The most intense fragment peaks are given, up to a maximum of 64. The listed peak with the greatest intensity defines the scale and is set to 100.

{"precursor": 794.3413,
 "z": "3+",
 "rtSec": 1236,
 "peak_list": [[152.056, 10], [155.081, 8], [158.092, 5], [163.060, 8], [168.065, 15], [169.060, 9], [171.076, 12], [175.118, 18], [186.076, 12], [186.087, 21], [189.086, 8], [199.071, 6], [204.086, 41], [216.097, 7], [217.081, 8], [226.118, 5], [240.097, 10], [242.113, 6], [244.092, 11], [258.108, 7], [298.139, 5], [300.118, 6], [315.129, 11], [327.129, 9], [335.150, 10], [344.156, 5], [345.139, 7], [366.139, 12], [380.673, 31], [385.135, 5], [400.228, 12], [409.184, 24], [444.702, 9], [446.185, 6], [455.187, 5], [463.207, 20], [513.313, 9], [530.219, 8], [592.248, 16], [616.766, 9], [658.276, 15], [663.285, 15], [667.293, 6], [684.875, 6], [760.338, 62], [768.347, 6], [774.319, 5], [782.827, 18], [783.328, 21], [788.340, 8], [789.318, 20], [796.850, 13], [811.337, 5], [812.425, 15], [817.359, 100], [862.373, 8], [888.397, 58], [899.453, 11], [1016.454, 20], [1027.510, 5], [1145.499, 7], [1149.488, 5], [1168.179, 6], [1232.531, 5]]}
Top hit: GQESQQMSTATSEQAGPAEQC[Carbamidomethyl]R (99%)
Mods: carbamidomethylation on C21
Matched intensity: 72%
Bond coverage: 17 of 21
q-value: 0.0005
Identified fragments: 155.081 int. GP, 158.092 a2, 169.060 b2-NH3, 171.076 int. ST-H2O, 175.118 y1, 186.087 b2, 189.086 int. ST, 199.071 int. ES-H2O, 216.097 int. SQ, 217.081 int. ES, 226.118 int. AGP, 240.097 int. QE-H2O, 258.108 int. QE, 298.139 int. PAE, 315.129 b3, 327.129 int. QES-H2O, 335.150 y2, 344.156 int. SQQ, 345.139 int. QES, 380.673 y6²⁺, 385.135 b4-NH3, 409.184 y7²⁺, 444.702 y8²⁺, 446.185 y3-NH3, 463.207 y3, 530.219 b5, 592.248 y4, 616.766 y11²⁺, 658.276 b6, 663.285 y5, 667.293 y12²⁺, 760.338 y6, 788.340 parent-H2O³⁺, 789.318 b7, 796.850 y15²⁺, 817.359 y7, 862.373 y16²⁺, 888.397 y8, 1016.454 y9, 1145.499 y10, 1149.488 b11, 1232.531 y11

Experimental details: Proteolysis: trypsin. Fragmentation was done with HCD.